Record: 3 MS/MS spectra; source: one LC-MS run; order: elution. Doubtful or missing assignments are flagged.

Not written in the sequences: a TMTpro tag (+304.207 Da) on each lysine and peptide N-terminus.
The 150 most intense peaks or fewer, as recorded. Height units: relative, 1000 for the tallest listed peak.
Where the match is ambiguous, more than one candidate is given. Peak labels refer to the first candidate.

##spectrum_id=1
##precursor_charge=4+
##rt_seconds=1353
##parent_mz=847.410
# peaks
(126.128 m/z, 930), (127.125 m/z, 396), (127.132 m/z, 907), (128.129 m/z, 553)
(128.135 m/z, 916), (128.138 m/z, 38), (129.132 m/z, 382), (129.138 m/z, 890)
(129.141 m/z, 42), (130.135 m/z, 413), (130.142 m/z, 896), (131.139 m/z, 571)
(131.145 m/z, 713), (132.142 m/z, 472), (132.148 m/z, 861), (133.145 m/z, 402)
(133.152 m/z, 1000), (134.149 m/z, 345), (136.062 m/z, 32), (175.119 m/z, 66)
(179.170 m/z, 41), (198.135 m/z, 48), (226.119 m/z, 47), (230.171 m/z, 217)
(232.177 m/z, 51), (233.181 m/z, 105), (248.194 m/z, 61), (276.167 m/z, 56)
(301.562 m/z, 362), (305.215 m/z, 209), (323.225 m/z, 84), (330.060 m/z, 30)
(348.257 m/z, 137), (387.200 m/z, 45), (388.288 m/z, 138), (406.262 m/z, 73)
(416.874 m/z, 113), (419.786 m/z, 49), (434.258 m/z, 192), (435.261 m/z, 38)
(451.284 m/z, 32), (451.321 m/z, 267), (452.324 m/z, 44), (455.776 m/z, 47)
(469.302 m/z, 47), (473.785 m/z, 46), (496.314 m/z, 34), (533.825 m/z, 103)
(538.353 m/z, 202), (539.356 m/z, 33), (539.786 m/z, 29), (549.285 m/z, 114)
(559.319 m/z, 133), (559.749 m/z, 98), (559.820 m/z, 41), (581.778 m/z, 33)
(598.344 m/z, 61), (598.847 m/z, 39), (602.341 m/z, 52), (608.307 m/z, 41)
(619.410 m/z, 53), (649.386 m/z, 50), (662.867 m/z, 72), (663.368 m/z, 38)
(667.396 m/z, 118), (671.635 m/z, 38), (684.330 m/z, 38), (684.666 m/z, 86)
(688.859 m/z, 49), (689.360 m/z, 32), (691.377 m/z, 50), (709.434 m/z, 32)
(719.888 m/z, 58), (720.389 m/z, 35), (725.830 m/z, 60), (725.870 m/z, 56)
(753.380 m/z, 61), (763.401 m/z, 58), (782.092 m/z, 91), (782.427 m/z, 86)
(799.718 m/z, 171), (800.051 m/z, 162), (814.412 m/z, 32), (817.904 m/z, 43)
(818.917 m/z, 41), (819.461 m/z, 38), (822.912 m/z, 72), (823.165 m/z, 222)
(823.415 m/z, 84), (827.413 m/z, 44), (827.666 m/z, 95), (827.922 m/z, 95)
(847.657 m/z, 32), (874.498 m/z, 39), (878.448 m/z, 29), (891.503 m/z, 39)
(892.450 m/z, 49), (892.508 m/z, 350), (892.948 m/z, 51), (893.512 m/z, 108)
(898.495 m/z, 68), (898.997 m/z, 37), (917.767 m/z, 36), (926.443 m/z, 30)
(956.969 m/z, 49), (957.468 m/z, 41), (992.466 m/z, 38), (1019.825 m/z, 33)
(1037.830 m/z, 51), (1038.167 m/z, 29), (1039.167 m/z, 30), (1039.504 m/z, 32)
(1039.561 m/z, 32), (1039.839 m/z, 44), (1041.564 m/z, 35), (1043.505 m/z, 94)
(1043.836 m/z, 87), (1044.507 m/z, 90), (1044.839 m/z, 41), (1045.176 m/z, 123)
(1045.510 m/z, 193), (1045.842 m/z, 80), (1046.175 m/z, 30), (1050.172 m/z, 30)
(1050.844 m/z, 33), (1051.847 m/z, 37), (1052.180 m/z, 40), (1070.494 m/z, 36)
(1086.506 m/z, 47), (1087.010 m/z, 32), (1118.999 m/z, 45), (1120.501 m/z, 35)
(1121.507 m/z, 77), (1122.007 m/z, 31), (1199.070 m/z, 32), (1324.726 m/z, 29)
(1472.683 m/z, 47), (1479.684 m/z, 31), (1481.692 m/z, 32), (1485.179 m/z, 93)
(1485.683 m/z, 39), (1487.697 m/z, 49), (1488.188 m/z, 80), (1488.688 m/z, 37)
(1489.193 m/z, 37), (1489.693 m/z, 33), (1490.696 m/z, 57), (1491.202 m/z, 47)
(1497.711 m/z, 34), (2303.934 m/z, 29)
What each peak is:
ion	m/z
tag reporter	133.152
tag reporter	126.128
tag reporter	128.135
tag reporter	127.132
tag reporter	130.142
tag reporter	129.138
tag reporter	132.148
tag reporter	131.145
tag reporter	131.139
tag reporter	128.129
tag reporter	132.142
tag reporter	130.135
tag reporter	133.145
tag reporter	127.125
tag reporter	129.132
y5	892.508
tag reporter	134.149
y1	451.321
precursor-H3PO4(4+)+i	823.165
tag ion	305.215
y2	538.353
b1	434.258
y7-H3PO4(2+)	559.319
y3	667.396
y5+i	893.512
b4(2+)	533.825
b10(2+)	827.922
precursor-H3PO4(4+)+2i	823.415
a1	406.262
precursor-H3PO4(4+)	822.912
b6(2+)	662.867
b5(2+)	598.344
y11-H3PO4(2+)	753.380
b8(2+)	719.888
b9(2+)	763.401
b11(2+)+i	892.948
y3-H2O	649.386
b7(2+)	691.377
b11(2+)	892.450
y10-H3PO4(2+)	688.859
b12(2+)	956.969
b15(2+)	1086.506
b3(2+)	469.302
y1+i	452.324
y12-H3PO4(2+)	817.904
tag reporter	129.141
y7-H3PO4(2+)+i	559.820
y7(2+)	608.307
b12(2+)+i	957.468
y5-H2O	874.498
b5(2+)+i	598.847
b1+i	435.261
b6(2+)+i	663.368
tag reporter	128.138
b8(2+)+i	720.389
y2+i	539.356
b15(2+)+i	1087.010
b17-H3PO4(2+)	1199.070
y10-H3PO4(2+)+i	689.360
y18-NH3	2303.934
b6	1324.726
Ranked matches:
- EKAEEEGGSEEEGSDRS(+79.97)PQESK (near certain, 99%)
Explained intensity: 72%
Measured neutral mass: 3385.611 Da

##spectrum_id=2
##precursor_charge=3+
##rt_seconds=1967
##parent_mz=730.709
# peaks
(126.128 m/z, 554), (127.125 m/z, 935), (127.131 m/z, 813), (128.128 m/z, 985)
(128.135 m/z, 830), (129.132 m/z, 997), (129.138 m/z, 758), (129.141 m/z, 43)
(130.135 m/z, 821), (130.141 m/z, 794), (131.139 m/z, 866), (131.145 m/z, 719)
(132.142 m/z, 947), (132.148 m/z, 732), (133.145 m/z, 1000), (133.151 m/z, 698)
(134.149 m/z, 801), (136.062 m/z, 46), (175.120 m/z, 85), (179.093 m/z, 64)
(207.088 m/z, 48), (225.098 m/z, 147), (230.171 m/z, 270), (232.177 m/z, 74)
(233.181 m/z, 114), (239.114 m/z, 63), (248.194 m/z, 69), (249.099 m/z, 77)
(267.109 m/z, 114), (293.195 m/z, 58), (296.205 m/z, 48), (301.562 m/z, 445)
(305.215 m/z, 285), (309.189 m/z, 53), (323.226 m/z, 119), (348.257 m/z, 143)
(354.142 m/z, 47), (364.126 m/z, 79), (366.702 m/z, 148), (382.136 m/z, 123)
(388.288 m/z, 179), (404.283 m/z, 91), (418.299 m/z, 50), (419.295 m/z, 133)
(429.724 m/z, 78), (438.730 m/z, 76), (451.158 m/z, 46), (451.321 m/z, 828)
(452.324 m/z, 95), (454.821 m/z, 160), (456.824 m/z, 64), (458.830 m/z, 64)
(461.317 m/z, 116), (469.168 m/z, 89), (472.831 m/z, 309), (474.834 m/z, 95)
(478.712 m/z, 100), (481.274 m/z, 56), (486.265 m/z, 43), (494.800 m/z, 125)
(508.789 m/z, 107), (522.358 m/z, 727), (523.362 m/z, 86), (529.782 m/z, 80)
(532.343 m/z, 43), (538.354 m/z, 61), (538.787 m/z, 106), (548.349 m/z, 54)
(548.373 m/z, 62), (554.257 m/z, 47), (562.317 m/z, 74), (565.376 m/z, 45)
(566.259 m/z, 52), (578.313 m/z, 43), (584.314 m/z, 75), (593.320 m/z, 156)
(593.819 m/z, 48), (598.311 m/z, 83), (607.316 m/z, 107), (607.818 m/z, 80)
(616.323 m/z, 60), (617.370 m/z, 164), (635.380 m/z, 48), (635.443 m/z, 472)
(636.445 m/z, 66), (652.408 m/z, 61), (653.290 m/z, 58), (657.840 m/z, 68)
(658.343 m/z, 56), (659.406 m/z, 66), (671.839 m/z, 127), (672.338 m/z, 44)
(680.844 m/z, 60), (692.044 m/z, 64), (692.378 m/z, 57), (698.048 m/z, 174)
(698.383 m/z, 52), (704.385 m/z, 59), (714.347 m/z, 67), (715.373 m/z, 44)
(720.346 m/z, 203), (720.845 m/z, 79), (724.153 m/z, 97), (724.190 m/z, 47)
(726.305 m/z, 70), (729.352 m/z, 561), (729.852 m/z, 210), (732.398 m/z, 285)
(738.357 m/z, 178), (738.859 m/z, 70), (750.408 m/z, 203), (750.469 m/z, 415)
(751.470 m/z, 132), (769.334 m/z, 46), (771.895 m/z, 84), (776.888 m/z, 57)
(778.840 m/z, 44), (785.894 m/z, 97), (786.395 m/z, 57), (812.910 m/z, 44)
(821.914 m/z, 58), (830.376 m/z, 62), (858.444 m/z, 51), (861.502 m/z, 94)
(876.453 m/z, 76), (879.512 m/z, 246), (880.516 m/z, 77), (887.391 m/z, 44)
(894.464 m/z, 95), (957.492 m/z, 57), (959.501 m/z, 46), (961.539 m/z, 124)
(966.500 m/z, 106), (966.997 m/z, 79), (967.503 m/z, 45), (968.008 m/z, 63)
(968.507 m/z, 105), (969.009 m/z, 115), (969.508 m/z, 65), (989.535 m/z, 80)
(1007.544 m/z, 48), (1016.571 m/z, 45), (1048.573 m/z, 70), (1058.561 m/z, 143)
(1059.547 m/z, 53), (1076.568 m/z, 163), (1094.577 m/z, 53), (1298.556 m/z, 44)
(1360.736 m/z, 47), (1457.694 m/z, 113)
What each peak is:
ion	m/z
tag reporter	133.145
tag reporter	129.132
tag reporter	128.128
tag reporter	132.142
tag reporter	127.125
tag reporter	131.139
tag reporter	128.135
y1	451.321
tag reporter	130.135
tag reporter	127.131
tag reporter	134.149
tag reporter	130.141
tag reporter	129.138
tag reporter	132.148
y2	522.358
tag reporter	131.145
tag reporter	133.151
tag reporter	126.128
y3	635.443
y4	750.469
tag ion	305.215
b4-H3PO4	732.398
y5	879.512
precursor-H3PO4(3+)	698.048
b3-H3PO4	617.370
b8-H3PO4	1076.568
b4-H3PO4(2+)	366.702
int SH	225.098
y4+i	751.470
b10-H3PO4(2+)	671.839
int HED	382.136
b1	461.317
int HE	267.109
b11-H3PO4	1457.694
b9-H3PO4(2+)	607.316
y6(2+)	508.789
b8-H3PO4(2+)	538.787
b6-H2O(2+)	478.712
b12-H3PO4(2+)	785.894
y1+i	452.324
y5-H2O	861.502
int SHED	469.168
y2+i	523.362
b9-H3PO4(2+)+i	607.818
b7-H3PO4	989.535
int HED-H2O	364.126
y5+i	880.516
int HE-H2O	249.099
b6-H3PO4	876.453
b6-H3PO4(2+)	438.730
y3+i	636.445
int HE-CO	239.114
b4	830.376
b12-H3PO4(2+)+i	786.395
b2	548.349
b3-H3PO4(2+)	309.189
precursor-H3PO4(3+)+i	698.383
int SH-H2O	207.088
y10	1360.736
int SHE	354.142
b11-H2O(2+)	769.334
y6	1016.571
b5	887.391
b10-H3PO4(2+)+i	672.338
tag reporter	129.141
Ranked matches:
- RSS(+79.97)DGSLSHEDLAK (toss-up, 45%)
- RSSDGSLS(+79.97)HEDLAK (toss-up, 45%)
Too few site-determining ions to place the modification firmly.
Measured neutral mass: 2189.105 Da

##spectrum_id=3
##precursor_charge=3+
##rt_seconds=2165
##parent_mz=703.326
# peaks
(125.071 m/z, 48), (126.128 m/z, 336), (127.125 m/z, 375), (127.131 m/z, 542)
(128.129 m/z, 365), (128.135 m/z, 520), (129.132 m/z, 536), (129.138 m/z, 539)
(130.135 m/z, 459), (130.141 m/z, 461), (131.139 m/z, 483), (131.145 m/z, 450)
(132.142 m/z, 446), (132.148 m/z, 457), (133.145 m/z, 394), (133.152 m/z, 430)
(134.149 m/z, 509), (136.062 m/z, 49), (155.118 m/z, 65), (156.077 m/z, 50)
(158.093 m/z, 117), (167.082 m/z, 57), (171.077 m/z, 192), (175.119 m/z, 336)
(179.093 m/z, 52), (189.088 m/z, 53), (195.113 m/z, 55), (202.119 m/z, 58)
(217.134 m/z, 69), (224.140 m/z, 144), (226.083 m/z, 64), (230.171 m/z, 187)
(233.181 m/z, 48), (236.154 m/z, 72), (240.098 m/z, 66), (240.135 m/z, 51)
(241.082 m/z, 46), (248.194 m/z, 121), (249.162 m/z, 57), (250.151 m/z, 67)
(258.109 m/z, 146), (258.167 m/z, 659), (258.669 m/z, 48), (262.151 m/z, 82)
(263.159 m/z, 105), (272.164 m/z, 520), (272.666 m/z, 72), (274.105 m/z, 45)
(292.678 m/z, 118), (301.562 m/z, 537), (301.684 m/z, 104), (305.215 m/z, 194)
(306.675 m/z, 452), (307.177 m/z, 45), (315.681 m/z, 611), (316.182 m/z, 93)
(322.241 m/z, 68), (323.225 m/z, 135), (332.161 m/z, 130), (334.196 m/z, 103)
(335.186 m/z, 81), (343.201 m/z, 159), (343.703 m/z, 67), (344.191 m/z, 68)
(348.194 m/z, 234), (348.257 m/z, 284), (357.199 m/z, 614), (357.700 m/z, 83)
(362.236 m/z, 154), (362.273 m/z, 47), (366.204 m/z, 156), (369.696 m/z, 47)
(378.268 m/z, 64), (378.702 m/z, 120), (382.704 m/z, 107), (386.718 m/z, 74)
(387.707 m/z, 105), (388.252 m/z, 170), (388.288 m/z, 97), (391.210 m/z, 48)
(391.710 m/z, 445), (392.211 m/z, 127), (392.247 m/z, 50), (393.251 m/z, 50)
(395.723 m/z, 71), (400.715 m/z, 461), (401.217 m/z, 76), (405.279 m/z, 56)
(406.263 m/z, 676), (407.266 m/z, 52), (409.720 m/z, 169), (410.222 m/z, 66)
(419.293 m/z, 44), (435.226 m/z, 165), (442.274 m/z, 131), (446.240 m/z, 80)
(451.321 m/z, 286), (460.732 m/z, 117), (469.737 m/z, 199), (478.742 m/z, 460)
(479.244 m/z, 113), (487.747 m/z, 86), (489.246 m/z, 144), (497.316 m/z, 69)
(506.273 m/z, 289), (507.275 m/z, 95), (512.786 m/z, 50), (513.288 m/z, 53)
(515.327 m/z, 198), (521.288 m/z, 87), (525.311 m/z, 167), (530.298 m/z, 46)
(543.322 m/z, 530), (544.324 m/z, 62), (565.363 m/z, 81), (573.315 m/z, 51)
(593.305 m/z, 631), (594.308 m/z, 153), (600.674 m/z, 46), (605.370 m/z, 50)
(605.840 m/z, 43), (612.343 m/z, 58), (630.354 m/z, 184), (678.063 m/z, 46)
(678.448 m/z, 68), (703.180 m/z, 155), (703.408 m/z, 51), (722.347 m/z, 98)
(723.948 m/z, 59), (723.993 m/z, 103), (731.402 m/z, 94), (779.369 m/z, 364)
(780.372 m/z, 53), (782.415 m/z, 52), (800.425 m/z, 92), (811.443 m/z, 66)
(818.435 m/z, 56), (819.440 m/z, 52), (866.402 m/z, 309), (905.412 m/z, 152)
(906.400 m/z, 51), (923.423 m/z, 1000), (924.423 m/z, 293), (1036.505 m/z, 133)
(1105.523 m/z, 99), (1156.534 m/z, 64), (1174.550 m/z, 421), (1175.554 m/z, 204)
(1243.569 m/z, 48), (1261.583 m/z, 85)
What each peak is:
ion	m/z
y9	923.423
b1	406.263
y5	593.305
b4-H2O(2+)	357.199
b3(2+)	315.681
tag reporter	127.131
tag reporter	129.138
tag reporter	129.132
b2	543.322
b2(2+)	272.164
tag reporter	128.135
tag reporter	134.149
tag reporter	131.139
b5-H2O(2+)	400.715
tag reporter	130.141
tag reporter	130.135
tag reporter	132.148
b3-H2O(2+)	306.675
tag reporter	131.145
tag reporter	132.142
tag reporter	133.152
tag reporter	133.145
tag reporter	127.125
tag reporter	128.129
y7	779.369
tag reporter	126.128
y1	175.119
y8	866.402
y9+i	924.423
y4	506.273
a2	515.327
tag ion	305.215
int ST-H2O	171.077
b3	630.354
b5(2+)	409.720
b2-H2O	525.311
b4(2+)	366.204
y5+i	594.308
y9-H2O	905.412
y4-NH3	489.246
y10	1036.505
int SPF	332.161
y1-NH3	158.093
b2-H2O(2+)	263.159
y11-H3PO4	1105.523
y6	722.347
y4+i	507.275
b4	731.402
b3(2+)+i	316.182
b5-H2O	800.425
b7-H3PO4(2+)	487.747
b4-H2O(2+)+i	357.700
y2	262.151
b5-H2O(2+)+i	401.217
b2(2+)+i	272.666
b5(2+)+i	410.222
a1	378.268
b2+i	544.324
b3-H2O	612.343
b5	818.435
int ST	189.088
y7+i	780.372
b5+i	819.440
b1+i	407.266
a4	703.408
y9-NH3	906.400
y3-H2O	391.210
int SGE	274.105
b3-H2O(2+)+i	307.177
Ranked matches:
- THSTSSS(+79.97)IGSGESPFSR (likely, 65%)
- THSTSS(+79.97)SIGSGESPFSR (long shot, 25%)
Too few site-determining ions to place the modification firmly.
Measured neutral mass: 2106.956 Da

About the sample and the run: Biological source: Mus musculus. Sample conditions: material: brain. Proteins were cut into peptides with trypsin. Instrument and fragmentation method: Q Exactive HF, HCD.